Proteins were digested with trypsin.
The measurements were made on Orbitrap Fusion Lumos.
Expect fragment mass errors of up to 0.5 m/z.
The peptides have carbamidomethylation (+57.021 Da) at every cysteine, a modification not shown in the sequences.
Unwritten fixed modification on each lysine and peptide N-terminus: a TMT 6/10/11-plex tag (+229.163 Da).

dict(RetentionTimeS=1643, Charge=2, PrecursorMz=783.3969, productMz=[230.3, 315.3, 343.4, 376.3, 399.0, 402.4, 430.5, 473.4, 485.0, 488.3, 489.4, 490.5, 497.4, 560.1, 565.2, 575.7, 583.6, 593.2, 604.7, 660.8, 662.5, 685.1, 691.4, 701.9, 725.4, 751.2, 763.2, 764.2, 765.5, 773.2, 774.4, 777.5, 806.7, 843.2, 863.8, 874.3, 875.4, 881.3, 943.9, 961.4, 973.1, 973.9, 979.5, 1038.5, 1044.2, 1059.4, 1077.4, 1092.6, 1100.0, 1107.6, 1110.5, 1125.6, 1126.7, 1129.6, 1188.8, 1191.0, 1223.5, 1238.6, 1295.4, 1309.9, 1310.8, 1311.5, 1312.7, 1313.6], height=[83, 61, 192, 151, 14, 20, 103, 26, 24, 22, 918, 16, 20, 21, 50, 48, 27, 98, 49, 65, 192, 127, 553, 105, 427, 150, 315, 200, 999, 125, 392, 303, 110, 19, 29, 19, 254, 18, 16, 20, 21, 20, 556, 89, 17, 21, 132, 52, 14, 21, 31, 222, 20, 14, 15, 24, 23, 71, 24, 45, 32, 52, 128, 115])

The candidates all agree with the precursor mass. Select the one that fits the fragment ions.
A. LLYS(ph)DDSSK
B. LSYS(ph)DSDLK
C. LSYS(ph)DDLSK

Choice B (LSYS(ph)DSDLK). b and y ions matched in the spectrum: 5 for A, 13 for B and 10 for C.

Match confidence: almost certain, 99%
Assigned peaks: 315.3 (a1), 343.4 (b1), 376.3 (y1), 430.5 (b2), 489.4 (y2), 490.5 (y2 M+1), 565.2 (a3), 593.2 (b3), 662.5 (b4-98), 691.4 (y4), 774.4 (parent-18^2), 777.5 (b5-98), 806.7 (y5), 875.4 (b5 or y6-98), 979.5 (b7-98), 1038.5 (y7-98), 1059.4 (b7-18), 1077.4 (b7), 1092.6 (b8-98), 1125.6 (y8-98), 1126.7 (y8-98 M+1), 1223.5 (y8)